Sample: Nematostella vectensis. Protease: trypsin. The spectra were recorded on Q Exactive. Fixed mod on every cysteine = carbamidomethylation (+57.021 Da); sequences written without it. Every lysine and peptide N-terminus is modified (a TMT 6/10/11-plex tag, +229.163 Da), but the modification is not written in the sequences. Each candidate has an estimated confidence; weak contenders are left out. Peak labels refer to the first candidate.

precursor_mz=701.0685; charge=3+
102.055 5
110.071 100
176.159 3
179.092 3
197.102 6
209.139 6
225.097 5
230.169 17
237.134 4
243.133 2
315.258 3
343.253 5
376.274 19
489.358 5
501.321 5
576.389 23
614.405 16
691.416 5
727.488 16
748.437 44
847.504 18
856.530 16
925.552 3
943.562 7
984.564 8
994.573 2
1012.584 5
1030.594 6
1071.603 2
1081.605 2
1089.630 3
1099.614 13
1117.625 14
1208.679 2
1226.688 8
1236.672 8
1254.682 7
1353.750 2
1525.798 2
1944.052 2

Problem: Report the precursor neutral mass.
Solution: The m/z less the proton mass (1.00728), all multiplied by 3, is 2100.184 Da.

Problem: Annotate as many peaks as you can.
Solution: 102.06 (immonium E); 110.07 (immonium H); 197.10 (int(SH-CO)); 209.14 (int(HV-CO)); 225.10 (int(SH)); 230.17 (whole tag); 237.13 (int(HV)); 243.13 (int(LE)); 315.26 (a1); 343.25 (b1); 376.27 (y1); 489.36 (y2); 501.32 (b3); 576.39 (y3); 614.41 (b4); 691.42 (y4); 727.49 (b5); 748.44 (y5); 847.50 (y6); 856.53 (b6); 925.55 (b7-H2O); 943.56 (b7); 984.56 (y7); 1012.58 (b8-H2O); 1030.59 (b8); 1071.60 (y8); 1089.63 (a9); 1099.61 (b9-H2O); 1117.63 (b9); 1226.69 (a10); 1236.67 (b10-H2O); 1254.68 (b10); 1353.75 (b11); 1525.80 (b13)

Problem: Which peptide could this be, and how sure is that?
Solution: IGTLLESSSHVGDSIK (almost certain, 99%)

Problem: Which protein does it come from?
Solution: Polyadenylate-binding protein-interacting protein 1 (NEMVEDRAFT_v1g241323, A7RXB2), residues 287 to 302.